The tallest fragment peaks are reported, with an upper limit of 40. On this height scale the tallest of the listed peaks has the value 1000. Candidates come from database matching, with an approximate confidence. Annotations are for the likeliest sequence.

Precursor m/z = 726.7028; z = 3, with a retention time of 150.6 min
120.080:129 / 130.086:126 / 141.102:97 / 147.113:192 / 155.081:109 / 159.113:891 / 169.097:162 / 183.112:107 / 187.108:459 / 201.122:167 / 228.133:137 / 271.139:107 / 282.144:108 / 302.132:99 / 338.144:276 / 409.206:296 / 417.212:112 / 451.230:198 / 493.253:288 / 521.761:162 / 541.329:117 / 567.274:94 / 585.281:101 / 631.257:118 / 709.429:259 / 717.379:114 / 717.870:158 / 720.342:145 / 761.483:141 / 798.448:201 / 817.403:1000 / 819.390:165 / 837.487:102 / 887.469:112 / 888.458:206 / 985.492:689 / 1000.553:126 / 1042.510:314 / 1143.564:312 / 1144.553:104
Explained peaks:
120.080 imm. F
130.086 y_1-NH3
147.113 y_1
155.081 int GP
159.113 a_2
169.097 b_2-H2O
183.112 int SL-H2O
187.108 b_2
201.122 int SL
302.132 b_3
409.206 y_8(2+)
493.253 y_10(2+)
521.761 y_11(2+)
585.281 b_6-H2O
817.403 y_8
819.390 b_8-H2O
985.492 y_10
1042.510 y_11
1143.564 y_12
Best match: SVDSLTFSVVTGPAPSQEAGTK
Confidence: 90%
Modifications: none
Molecular formula: C94H152N24O35
Calculated monoisotopic mass: 2177.0852 Da
Protein's organism: Homo sapiens
Precursor neutral mass: 2177.087 Da

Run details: The sample material stems from Homo sapiens. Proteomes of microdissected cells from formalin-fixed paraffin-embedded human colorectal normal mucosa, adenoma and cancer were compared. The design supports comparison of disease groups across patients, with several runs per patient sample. Sample details: material: colorectal tissue, microdissected cells (FFPE); clinical group: adenoma. Ion dissociation was performed by HCD.